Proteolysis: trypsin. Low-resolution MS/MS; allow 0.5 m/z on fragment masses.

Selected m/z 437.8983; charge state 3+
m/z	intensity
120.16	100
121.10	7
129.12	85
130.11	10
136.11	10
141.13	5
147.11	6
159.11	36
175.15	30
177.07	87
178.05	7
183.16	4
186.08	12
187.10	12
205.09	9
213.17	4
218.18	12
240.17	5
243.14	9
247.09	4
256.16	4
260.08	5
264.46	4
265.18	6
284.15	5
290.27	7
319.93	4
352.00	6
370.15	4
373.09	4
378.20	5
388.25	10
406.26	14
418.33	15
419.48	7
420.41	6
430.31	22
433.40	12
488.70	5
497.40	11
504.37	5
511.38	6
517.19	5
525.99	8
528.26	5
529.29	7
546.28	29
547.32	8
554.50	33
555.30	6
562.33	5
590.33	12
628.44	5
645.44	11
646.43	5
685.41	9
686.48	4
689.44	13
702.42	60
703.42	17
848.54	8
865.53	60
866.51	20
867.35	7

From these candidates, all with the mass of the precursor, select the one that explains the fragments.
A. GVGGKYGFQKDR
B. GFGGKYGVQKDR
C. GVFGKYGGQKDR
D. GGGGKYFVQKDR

The answer is B. The number of matched b and y ions is 6 for A, 14 for B, 6 for C and 6 for D.

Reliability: 99%
Fragment ions:
120.16  imm(F)
136.11  imm(Y)
175.15  y1+
177.07  a2+
187.10  b2-H2O+
205.09  b2+
290.27  y2+
418.33  y3+
430.31  b5-NH3+
433.40  y7++
497.40  y8++
525.99  y9++
529.29  y4-NH3+
546.28  y4+
547.32  y4+ 13C
554.50  y10++
645.44  y5+
646.43  y5+ 13C
685.41  y6-NH3+
686.48  y6-NH3+ 13C
702.42  y6+
703.42  y6+ 13C
865.53  y7+
866.51  y7+ 13C